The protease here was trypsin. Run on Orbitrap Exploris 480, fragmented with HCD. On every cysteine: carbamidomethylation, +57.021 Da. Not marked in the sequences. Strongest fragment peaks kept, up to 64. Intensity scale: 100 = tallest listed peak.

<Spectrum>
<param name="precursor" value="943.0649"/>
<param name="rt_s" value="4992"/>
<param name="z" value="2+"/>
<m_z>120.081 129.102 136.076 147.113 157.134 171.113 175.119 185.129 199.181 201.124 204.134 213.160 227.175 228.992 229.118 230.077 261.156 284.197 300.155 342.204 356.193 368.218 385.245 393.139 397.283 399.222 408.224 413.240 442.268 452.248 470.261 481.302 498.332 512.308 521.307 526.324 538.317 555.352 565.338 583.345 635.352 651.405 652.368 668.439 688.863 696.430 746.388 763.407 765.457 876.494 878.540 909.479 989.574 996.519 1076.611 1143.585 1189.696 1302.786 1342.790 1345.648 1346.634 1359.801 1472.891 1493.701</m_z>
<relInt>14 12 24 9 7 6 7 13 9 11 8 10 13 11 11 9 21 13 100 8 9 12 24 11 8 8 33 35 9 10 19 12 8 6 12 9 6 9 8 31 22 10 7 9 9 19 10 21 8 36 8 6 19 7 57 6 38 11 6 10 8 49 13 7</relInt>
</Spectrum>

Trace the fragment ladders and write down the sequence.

Precursor record: m/z 943.0649 | charge 2+ | neutral mass 1884.115 Da.

y ladder (C-terminus first), start = water + proton (19.018):
y1 147.113: +128.095 = K
y2 204.134: +57.021 = G
y3 261.156: +57.022 = G
y4 408.224: +147.068 = F
y5 521.307: +113.083 = L/I
y6 635.352: +114.045 = N
y7 763.407: +128.055 = Q
y8 876.494: +113.087 = L/I
y9 989.574: +113.080 = L/I
y10 1076.611: +87.037 = S
y11 1189.696: +113.085 = L/I
y12 1302.786: +113.090 = L/I
y13 1359.801: +57.015 = G
y14 1472.891: +113.090 = L/I
Delta mass, final y ion to intact peptide (MH+): 412.23 = residues left unassigned

With a proton (1.007) as the starting point, the b ladder from the N-terminus reads:
b2 185.129: +184.122 = a gap that fits A + L/I (order open)
b3 300.155: +115.026 = D
b4 413.240: +113.085 = L/I
b5 526.324: +113.084 = L/I
b6 583.345: +57.021 = G
b7 696.430: +113.085 = L/I

What the steps support is <gap 184.122>DLLGLLSLLQNLFGGK; they leave the rest open. L = Leu or Ile.

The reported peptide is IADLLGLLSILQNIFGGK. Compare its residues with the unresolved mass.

- IA: calculated 184.121, observed 184.122
Its calculated mass is 1884.108 Da, and the precursor gives 1884.115.

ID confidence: 0.99
Annotation:
147.113 y1
204.134 y2
261.156 y3
408.224 y4
521.307 y5
635.352 y6
763.407 y7
876.494 y8
989.574 y9
1076.611 y10
1189.696 y11
1302.786 y12
1359.801 y13
1472.891 y14
185.129 b2
300.155 b3
413.240 b4
526.324 b5
583.345 b6
696.430 b7
129.102 y1-18
746.388 y7-17
565.338 b6-18
878.540 b9-18
157.134 a2
385.245 a4
498.332 a5
555.352 a6
668.439 a7
171.113 LG internal
199.181 LL-28 internal
201.124 LS internal
227.175 LL internal
229.118 DL internal
284.197 LLG internal
342.204 DLL internal
356.193 LQN internal
397.283 LLGL internal
399.222 DLLG internal
442.268 SILQ internal
120.081 imm(F)